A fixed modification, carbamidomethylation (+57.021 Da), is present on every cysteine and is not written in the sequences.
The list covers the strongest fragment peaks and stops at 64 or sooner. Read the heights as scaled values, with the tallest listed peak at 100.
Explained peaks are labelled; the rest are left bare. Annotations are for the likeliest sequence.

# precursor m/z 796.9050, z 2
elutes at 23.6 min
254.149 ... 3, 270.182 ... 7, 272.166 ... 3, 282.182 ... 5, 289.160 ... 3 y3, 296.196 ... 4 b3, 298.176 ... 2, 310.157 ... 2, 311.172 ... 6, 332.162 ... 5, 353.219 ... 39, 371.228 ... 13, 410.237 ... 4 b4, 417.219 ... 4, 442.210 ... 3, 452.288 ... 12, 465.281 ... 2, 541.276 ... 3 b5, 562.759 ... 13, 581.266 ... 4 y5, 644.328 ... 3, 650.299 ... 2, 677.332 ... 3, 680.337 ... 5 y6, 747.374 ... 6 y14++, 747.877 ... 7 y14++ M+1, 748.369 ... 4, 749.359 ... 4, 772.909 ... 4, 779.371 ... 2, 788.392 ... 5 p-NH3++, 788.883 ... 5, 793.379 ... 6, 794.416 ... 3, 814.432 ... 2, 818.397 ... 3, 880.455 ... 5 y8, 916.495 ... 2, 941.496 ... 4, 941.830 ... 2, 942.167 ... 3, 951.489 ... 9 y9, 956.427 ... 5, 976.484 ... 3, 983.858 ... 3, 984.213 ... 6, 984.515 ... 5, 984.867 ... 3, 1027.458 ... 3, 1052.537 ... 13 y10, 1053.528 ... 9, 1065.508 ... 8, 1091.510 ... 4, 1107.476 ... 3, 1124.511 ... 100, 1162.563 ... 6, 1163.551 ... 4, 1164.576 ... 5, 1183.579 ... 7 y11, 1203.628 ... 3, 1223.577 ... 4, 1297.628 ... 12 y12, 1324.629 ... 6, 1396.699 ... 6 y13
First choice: VPVNMTASIVYEGGR
Confidence: 99%
Close rivals: none close
Modifications: none; Calculated monoisotopic mass: 1591.8028 Da; Precursor mass error: -4.6 ppm; Share of listed intensity explained: 21%

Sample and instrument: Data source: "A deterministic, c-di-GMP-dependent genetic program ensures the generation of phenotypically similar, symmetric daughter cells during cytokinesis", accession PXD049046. The origin of the sample is Myxococcus xanthus. Conditions of this sample: material: cells; treatment: biotin 100 µM and cephalexin 35 µg/ml; time: 4 h; medium: 1% CTT liquid medium; extract: streptavidin enrichment of biotinylated proteins, on-bead tryptic digest. Protease for the digest: trypsin. Instrument = Orbitrap Exploris 480; fragmentation = HCD.